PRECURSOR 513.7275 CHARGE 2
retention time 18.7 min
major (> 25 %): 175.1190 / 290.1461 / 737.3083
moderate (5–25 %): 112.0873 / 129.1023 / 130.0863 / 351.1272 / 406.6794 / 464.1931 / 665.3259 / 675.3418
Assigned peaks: none made
Top hit: not identified
Observed mass: 1025.440 Da

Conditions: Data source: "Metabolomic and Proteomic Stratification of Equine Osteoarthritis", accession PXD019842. Sample species: Equus caballus. Sample details: material: synovial fluid; extract: native (no depletion). The enzyme used for digestion was trypsin. Which instrument? Q Exactive.